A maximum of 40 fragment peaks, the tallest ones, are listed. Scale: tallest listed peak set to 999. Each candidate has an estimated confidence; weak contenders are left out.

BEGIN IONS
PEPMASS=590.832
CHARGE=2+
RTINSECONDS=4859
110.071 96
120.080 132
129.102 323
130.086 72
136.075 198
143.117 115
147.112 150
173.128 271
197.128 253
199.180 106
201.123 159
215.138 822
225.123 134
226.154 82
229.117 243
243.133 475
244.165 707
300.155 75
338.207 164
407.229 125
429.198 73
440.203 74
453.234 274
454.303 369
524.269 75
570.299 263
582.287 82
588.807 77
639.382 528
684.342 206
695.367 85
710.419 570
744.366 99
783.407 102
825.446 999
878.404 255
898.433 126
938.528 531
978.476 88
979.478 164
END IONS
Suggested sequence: ELLDAGQPLPK
How sure: firm, 99%
Competing matches: -
Modified residues: none
Calculated monoisotopic mass: 1179.6499 Da
Bond coverage: 7 of 10
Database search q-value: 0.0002
Protein match: Hydrolyase, tartrate beta subunit/fumarate domain protein, Fe-S type (CLOSTASPAR_01201, C0CW47)
Protein positions: 43-53
Observed mass: 1179.649 Da
Residues the ladder does not order: E1-L2, G6-Q7, P8-L9
Assigned peaks: 147.112 [y1]; 244.165 [y2]; 454.303 [y4]; 639.382 [y6]; 710.419 [y7]; 825.446 [y8]; 938.528 [y9]; 243.133 [b2]; 129.102 [y1-H2O]; 130.086 [y1-NH3]; 226.154 [y2-H2O]; 225.123 [b2-H2O]; 338.207 [b3-H2O]; 453.234 [b4-H2O]; 524.269 [b5-H2O]; 215.138 [a2]; 201.123 [internal-LD-CO]; 229.117 [internal-LD]; 300.155 [internal-LDA]

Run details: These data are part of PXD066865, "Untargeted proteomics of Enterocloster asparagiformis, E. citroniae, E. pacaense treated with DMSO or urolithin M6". The sample: material: cell lysate; treatment: vehicle (DMSO); time: 4 h. The peptides come from proteins digested with trypsin. Data acquired on Orbitrap Fusion.